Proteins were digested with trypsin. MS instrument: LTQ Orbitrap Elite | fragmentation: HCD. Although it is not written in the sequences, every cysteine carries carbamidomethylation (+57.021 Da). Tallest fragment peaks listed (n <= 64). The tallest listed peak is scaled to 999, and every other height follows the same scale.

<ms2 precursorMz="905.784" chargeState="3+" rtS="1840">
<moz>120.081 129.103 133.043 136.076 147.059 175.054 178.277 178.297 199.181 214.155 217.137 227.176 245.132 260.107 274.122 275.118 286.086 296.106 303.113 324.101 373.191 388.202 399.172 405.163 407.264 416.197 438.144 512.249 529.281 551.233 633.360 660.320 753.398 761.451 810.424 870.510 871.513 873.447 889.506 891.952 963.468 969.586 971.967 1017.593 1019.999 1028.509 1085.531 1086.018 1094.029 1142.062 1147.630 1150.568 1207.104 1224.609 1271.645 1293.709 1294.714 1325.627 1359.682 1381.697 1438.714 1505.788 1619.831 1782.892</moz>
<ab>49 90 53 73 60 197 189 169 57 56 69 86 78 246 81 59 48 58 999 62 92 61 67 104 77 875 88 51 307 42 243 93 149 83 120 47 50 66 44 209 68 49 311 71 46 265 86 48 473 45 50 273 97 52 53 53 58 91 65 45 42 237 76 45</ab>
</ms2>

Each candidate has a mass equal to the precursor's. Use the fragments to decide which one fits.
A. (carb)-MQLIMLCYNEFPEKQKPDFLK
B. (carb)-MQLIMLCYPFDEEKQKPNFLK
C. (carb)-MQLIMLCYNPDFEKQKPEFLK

Answer: C
b and y ions that find a matching peak: 17 for A, 15 for B and 22 for C.

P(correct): 0.90
Fragment annotation: 303.113 is b2, 416.197 is b3, 1094.029 is y17^2+, 971.967 is y15^2+, 529.281 is b4, 1150.568 is y18^2+, 1028.509 is y16^2+, 633.360 is y5, 1505.788 is y12, 891.952 is y14^2+, 175.054 is b1, 753.398 is y12^2+, 810.424 is y13^2+, 405.163 is MLC internal, 1207.104 is y19^2+, 660.320 is b5, 129.103 is y1-18, 438.144 is CYN internal, 1085.531 is y17-17^2+, 227.176 is LI internal, 761.451 is y6, 274.122 is LC internal, 245.132 is IM internal, 407.264 is y3, 1619.831 is y13, 136.076 is Imm-Y, 1017.593 is y8, 217.137 is IM-28 internal, 963.468 is y15-17^2+, 399.172 is b3-17, 324.101 is CY internal, 388.202 is a3, 147.059 is a1, 275.118 is a2, 1294.714 is y10 isotope, 296.106 is CY-28 internal, 199.181 is LI-28 internal, 1293.709 is y10, 133.043 is Imm-C(cam), 512.249 is b4-17, 871.513 is y7-18, 120.081 is Imm-F, 286.086 is b2-17, 1019.999 is y16-17^2+, 1142.062 is y18-17^2+, 1782.892 is y14, 889.506 is y7